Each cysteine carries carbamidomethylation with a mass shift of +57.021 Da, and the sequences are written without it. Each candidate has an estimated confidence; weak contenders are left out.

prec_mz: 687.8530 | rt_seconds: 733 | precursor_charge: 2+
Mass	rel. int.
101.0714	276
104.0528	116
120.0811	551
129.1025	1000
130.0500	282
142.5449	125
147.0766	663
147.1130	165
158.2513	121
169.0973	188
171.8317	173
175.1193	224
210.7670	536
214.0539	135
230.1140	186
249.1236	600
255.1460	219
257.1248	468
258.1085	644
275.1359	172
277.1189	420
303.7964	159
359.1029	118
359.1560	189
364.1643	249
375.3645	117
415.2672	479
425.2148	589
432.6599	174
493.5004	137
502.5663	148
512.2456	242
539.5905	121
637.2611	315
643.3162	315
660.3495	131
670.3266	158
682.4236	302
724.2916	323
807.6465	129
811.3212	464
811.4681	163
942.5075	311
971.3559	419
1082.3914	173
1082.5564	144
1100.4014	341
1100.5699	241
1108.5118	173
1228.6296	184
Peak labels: 147.08 (y1 +Q), 275.14 (y2 +Q), 415.27 (b4), 682.42 (b7 +PAV), 811.47 (b8 +E), 942.51 (b9 +M), 1100.57 (b11 +GT), 1228.63 (b12 +Q), 130.05 (y1-NH3), 257.12 (y2-H2O), 258.11 (y2-NH3), 359.16 (y3-NH3), 1082.56 (b11-H2O), 101.07 (immonium Q), 104.05 (immonium M)
Best match: KASKPAVEMGTQQ
P(correct): 90%
Modified residues: none | Molecular formula: C57H99N17O20S | Calculated mass: 1373.6973 Da | Precursor mass error: -4.3 ppm | Intensity explained: 32% | Backbone bonds with an ion: 6 of 12 | Protein match: Translocon-associated protein subunit alpha (LOC116305411, A0A6P8IVP0) | Cleavage: one end was not made by the enzyme | Stretches of unproven order: K1-K4, P5-V7, G10-T11

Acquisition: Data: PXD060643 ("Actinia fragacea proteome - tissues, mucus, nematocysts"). This one is from Actinia fragacea. Recorded for this sample: extract: SDT buffer protein extract, trypsin digest. The proteins had been digested by trypsin. Run on Q Exactive HF, fragmented with HCD.